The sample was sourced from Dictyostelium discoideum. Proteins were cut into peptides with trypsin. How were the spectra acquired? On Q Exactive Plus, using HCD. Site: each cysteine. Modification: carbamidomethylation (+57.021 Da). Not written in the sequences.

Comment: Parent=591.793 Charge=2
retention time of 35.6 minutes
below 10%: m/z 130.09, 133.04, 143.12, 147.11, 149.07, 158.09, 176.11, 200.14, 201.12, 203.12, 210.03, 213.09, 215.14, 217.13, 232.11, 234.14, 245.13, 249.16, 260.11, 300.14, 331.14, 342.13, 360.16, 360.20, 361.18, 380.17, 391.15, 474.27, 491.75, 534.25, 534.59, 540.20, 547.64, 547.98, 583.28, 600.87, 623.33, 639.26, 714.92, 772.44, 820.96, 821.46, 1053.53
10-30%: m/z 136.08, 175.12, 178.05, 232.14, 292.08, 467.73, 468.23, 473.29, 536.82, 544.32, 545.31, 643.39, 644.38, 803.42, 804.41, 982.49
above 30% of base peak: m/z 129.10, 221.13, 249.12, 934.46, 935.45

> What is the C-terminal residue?
Residue: arginine (R).

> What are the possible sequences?
TFMCVALQGR
Match confidence: near certain, 99%

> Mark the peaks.
175.12 = y1; 232.14 = y2; 360.20 = y3; 473.29 = y4; 544.32 = y5; 643.39 = y6; 803.42 = y7; 934.46 = y8; 467.73 = y8^2; 249.12 = b2; 380.17 = b3; 540.20 = b4; 639.26 = b5; 158.09 = y1-17; 221.13 = a2; 583.28 = prec-17^2; 232.11 = int CV-28; 260.11 = int CV; 292.08 = int MC; 331.14 = int CVA; 391.15 = int MCV; 133.04 = immonium C(cam)

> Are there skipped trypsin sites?
Missed cleavages: none.

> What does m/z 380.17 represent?
The ion at m/z 380.17 is b3, corresponding to the first 3 residues (TFM), charge 1+.